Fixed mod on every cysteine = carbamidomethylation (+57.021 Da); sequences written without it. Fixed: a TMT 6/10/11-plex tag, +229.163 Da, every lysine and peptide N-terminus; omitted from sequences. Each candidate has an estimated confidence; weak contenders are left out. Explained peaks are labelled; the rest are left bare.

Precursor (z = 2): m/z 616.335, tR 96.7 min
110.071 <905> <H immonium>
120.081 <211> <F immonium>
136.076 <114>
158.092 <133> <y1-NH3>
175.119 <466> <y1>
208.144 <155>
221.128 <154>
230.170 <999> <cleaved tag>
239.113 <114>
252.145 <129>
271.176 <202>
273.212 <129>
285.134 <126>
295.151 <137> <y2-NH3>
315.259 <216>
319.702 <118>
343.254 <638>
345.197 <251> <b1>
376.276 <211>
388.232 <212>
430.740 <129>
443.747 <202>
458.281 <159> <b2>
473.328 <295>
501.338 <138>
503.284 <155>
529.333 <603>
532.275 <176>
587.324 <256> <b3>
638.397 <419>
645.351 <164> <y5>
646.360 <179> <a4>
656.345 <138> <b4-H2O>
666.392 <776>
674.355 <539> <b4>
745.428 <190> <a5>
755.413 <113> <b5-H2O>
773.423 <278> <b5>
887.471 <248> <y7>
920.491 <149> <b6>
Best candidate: DLESVFHR
Confidence: 99%
Modifications: only the fixed ones
Theoretical neutral mass: 1230.6560 Da
Bond coverage: 7 of 7
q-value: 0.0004
Precursor neutral mass: 1230.655 Da

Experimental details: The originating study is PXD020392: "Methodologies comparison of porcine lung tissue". Species of origin: Sus scrofa domesticus. The sample: material: lung tissue; tmt mix: control and hydrogen sulfide inhalation lung samples; fraction: fraction 4. Enzyme: trypsin. The instrument in this experiment was Orbitrap Fusion Lumos; ions were fragmented by HCD.